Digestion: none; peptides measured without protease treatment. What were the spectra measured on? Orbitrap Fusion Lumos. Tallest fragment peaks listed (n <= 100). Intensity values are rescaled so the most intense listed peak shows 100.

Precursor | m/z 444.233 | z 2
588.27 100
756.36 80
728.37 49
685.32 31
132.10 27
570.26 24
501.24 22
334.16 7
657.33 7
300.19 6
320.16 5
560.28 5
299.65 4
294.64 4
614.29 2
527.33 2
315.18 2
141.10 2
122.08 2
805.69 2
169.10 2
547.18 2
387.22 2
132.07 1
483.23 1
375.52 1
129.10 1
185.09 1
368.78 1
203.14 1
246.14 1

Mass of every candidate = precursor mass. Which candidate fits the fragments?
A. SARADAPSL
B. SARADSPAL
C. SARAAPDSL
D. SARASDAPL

Option B, SARADSPAL.

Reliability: high
Competing matches: RGSEASPAL, very low
Explained peaks for the first candidate:
mz,ion
132.10,y_1+
203.14,y_2+
300.19,y_3+
387.22,y_4+
315.18,b_3+
501.24,b_5+
588.27,b_6+
294.64,b_6++
685.32,b_7+
756.36,b_8+
483.23,b_5-H2O+
570.26,b_6-H2O+
334.16,b_7-H2O++
560.28,a_6+
657.33,a_7+
728.37,a_8+
141.10,internal-PA-CO
169.10,internal-PA
185.09,internal-SP